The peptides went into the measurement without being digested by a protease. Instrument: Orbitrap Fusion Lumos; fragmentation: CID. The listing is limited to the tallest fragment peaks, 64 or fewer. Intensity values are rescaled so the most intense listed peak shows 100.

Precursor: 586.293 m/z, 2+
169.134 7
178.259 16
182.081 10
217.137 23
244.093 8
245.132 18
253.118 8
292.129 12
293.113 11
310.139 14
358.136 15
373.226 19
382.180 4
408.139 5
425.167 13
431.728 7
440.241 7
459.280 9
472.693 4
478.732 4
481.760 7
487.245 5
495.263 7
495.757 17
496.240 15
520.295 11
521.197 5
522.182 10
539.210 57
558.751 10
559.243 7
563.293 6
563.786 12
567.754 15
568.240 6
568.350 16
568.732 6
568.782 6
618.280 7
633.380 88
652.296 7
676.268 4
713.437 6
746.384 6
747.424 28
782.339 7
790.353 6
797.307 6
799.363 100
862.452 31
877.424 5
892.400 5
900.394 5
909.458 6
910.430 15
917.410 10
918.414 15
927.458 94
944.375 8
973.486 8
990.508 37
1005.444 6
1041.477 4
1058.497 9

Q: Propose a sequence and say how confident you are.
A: IMKFINDQY
Probability correct: 0.99

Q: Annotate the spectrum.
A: 182.08 = y1; 217.14 = a2; 244.09 = int(DQ); 245.13 = b2; 292.13 = y2-H2O; 293.11 = y2-NH3; 310.14 = y2; 358.14 = int(NDQ); 373.23 = b3; 408.14 = y3-NH3; 425.17 = y3; 431.73 = b7++; 487.25 = b8-NH3++; 495.76 = b8++; 520.30 = b4; 521.20 = y4-H2O; 522.18 = y4-NH3; 539.21 = y4; 633.38 = b5; 652.30 = y5; 747.42 = b6; 782.34 = y6-NH3; 799.36 = y6; 862.45 = b7; 910.43 = y7-NH3; 927.46 = y7; 973.49 = b8-NH3; 990.51 = b8; 1041.48 = y8-NH3; 1058.50 = y8

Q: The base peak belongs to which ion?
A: The peak at m/z 799.363 is the ion y6, which here means the last 6 residues (FINDQY), charge 1+.

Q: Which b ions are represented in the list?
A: b2, b3, b4, b5, b6, b7 and b8.